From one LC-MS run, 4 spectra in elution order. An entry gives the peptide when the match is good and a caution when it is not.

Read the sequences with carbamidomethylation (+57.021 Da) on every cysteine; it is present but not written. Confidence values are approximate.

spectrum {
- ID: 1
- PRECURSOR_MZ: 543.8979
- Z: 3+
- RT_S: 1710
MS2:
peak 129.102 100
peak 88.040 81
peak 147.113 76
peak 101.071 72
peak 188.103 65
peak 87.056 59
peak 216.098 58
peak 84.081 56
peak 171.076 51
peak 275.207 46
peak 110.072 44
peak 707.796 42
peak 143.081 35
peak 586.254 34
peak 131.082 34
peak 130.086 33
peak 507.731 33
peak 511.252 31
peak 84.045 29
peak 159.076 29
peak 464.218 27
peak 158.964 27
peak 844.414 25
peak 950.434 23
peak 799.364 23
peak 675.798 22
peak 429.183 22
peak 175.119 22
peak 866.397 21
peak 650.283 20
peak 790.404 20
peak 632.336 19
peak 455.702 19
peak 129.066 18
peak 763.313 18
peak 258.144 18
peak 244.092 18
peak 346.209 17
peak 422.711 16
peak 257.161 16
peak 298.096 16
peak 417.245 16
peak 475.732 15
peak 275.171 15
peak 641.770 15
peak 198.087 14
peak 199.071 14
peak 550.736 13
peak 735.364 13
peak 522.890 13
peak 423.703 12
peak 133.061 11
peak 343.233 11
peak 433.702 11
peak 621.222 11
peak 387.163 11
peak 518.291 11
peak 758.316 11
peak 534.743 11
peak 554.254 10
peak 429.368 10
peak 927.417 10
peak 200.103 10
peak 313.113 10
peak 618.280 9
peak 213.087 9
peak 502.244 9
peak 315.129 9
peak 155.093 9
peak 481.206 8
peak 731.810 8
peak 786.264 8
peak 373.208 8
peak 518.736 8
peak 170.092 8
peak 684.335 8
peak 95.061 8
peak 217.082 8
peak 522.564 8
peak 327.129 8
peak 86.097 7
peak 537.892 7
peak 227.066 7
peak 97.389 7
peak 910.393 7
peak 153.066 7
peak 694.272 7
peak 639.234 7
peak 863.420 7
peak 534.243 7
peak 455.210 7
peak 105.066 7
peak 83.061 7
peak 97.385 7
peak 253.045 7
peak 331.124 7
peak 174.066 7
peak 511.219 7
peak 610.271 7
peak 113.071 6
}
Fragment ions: none
Likeliest peptide: unidentified

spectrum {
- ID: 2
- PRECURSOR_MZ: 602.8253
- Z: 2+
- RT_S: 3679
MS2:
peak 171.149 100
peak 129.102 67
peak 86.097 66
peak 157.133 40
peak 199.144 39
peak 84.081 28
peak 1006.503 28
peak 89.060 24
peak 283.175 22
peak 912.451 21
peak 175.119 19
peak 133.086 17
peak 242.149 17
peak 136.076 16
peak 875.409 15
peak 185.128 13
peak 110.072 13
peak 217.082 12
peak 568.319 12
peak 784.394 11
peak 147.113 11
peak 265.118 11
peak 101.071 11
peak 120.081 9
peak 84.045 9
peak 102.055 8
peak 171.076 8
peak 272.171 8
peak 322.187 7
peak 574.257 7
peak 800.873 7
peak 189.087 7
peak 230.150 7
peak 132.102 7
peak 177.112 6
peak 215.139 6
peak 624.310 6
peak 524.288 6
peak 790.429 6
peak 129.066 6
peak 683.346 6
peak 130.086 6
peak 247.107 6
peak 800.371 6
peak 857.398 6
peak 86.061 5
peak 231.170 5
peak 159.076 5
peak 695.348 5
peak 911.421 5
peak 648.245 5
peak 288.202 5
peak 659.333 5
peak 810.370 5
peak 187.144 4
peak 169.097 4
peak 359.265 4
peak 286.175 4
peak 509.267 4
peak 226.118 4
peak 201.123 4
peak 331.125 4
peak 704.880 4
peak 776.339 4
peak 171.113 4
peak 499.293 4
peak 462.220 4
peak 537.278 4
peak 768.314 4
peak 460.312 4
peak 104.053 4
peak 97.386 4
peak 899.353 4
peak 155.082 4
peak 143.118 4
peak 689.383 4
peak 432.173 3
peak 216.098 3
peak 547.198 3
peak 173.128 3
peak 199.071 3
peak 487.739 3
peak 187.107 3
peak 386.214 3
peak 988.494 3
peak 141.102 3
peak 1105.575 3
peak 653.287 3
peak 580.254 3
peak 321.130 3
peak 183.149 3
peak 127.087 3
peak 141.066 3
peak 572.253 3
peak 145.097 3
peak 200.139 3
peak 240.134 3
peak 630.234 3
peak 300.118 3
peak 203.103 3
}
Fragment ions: y1 +L (132.10) | y2 +V (231.17) | y3 +K (359.27) | y4 +T (460.31) | y6 +ND (689.38) | y7 +T (790.43) | y9 +SE (1006.50) | y10 +V (1105.58) | b2 +VV (199.14) | b3 +S (286.18) | b9++ (487.74) | b10++ +V (537.28) | y9-H2O (988.49) | a2 (171.15) | internal TND (331.13) | internal SETN (432.17) | imm. E-H2O (84.05) | imm. K-NH3 (84.08) | imm. L/I (86.10) | imm. E (102.06)
Likeliest peptide: VVSETNDTKVL (prob. 95%)

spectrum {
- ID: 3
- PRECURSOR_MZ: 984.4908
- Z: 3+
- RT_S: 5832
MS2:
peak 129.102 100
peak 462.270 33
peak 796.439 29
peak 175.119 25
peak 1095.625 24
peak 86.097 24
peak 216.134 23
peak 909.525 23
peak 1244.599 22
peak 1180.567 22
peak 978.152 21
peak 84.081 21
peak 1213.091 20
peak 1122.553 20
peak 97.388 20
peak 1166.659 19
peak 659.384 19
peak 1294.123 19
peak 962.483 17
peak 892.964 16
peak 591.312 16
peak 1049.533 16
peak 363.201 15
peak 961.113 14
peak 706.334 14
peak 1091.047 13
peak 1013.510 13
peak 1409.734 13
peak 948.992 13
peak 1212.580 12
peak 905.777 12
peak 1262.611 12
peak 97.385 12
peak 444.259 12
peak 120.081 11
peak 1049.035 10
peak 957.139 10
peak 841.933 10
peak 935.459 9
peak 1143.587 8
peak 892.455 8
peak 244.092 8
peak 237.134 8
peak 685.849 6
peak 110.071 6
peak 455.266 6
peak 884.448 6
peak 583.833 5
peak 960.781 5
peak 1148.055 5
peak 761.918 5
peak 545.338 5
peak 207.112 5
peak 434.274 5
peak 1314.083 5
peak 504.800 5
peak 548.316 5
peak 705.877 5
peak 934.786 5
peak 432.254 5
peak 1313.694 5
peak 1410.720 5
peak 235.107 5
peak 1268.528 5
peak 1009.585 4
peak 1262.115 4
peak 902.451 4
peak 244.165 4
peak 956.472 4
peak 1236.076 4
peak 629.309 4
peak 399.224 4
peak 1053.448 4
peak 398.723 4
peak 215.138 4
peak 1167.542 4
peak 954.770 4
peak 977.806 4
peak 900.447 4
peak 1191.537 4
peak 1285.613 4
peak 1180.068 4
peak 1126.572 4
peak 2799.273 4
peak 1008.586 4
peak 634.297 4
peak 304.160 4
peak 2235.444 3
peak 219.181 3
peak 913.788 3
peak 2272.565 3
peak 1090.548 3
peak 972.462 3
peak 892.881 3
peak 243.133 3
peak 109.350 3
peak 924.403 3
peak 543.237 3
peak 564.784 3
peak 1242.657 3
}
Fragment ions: y1 +R (175.12) | y2 +E (304.16) | y3 +K (432.25) | y4 +L (545.34) | y5 +N (659.38) | y6 +H (796.44) | y6++ (398.72) | y7 +L (909.53) | y7++ (455.27) | y8 +V (1008.59) | y8++ (504.80) | y9 +S (1095.63) | y9++ (548.32) | y10 +A (1166.66) | y10++ (583.83) | y12 +NE (1409.73) | y13++ +L (761.92) | y14++ +C (841.93) | y15++ +T (892.46) | y16++ +L (948.99) | y17++ +E (1013.51) | y18++ +A (1049.04) | y19++ +M[Oxidation] (1122.55) | y20++ +D (1180.07) | y21++ +E (1244.60) | y22++ +V (1294.12) | y23+++ +K (905.78) | b2 +FS (235.11) | b3 +K (363.20) | b4 +V (462.27) | b5 +E (591.31) | b6 +D (706.33) | b8 +M[Oxidation]A (924.40) | b9 +E (1053.45) | b11++ +LT (634.30) | y19-CH4SO++ (1090.55) | y21-NH3++ (1236.08) | y22-NH3++ (1285.61) | b4-H2O (444.26) | a2 (207.11) | a4 (434.27) | p-CH4SO+++ (962.48) | p-H2O+++ (977.81) | internal LT (215.14) | internal SK (216.13) | internal EL (243.13) | internal NE (244.09) | imm. K-NH3 (84.08) | imm. L/I (86.10) | imm. H (110.07) | imm. F (120.08) | y6++ iso1 (399.22) | y15++ iso1 (892.96) | y8 iso1 (1009.59) | y18++ iso1 (1049.53) | y19-CH4SO++ iso1 (1091.05) | y20++ iso1 (1180.57)
Likeliest peptide: FSKVEDM[Oxidation]AELTCLNEASVLHNLKER as its M+2 isotope (prob. 99%)

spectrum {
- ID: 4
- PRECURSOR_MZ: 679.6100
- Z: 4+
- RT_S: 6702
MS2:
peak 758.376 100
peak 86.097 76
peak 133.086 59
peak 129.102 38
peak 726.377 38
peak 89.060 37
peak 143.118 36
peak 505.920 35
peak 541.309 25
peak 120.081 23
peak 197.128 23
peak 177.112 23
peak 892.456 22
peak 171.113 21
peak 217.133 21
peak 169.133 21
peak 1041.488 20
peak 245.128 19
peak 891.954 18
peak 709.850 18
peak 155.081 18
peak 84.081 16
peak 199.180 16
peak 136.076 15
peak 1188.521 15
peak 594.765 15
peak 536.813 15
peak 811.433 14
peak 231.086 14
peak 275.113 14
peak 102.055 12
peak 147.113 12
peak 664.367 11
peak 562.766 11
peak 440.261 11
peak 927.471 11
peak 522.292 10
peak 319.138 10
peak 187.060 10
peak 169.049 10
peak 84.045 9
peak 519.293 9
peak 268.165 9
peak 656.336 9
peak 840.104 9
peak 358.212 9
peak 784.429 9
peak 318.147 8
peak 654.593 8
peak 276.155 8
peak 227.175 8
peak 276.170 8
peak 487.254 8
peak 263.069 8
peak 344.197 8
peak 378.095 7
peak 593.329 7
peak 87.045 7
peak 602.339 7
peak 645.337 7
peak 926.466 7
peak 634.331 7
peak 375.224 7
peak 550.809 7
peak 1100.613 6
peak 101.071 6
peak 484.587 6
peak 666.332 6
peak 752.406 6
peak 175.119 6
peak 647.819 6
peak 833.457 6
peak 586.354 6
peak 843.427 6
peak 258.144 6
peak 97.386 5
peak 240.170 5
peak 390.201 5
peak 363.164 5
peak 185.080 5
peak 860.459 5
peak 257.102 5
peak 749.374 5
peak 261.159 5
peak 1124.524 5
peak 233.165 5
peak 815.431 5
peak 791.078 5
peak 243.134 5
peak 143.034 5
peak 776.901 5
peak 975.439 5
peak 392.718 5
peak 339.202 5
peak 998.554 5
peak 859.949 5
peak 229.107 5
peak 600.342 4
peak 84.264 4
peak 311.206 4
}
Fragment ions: y1 +R (175.12) | y4 +PAP (440.26) | y5 +T (541.31) | y6 +D (656.34) | y7 +K (784.43) | y7++ (392.72) | y9 +TL (998.55) | y12++ +GM[Oxidation]E (666.33) | y13++ +S (709.85) | y14++ +P (758.38) | y14+++ (505.92) | y16++ +GI (843.43) | y17++ +P (891.95) | y18++ +A (927.47) | y22+++ (791.08) | y23+++ +F (840.10) | y24++++ +P (654.59) | b2 +VP (197.13) | b3 +F (344.20) | b11++ (600.34) | y12-CH4SO++ (634.33) | y14-CH4SO++ (726.38) | y14-H2O++ (749.37) | y16-CH4SO++ (811.43) | a2 (169.13) | internal PGI (268.17) | internal APGI (339.20) | internal PFL (358.21) | internal FLE (390.20) | internal PFLE (487.25) | imm. E-H2O (84.05) | imm. K-NH3 (84.08) | imm. L/I (86.10) | imm. E (102.06) | imm. F (120.08) | y17++ iso1 (892.46)
Likeliest peptide: VPFLEFKAPGIPSGM[Oxidation]ETLKDTPAPR as its M+1 isotope (prob. 99%)

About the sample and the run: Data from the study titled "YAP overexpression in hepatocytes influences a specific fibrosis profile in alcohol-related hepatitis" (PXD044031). The sample was prepared from Homo sapiens. Sample details: material: liver tissue; extract: insoluble fraction (RIPA pellet re-extraction). The protease here was trypsin. Instrument = Q Exactive Plus; fragmentation = HCD.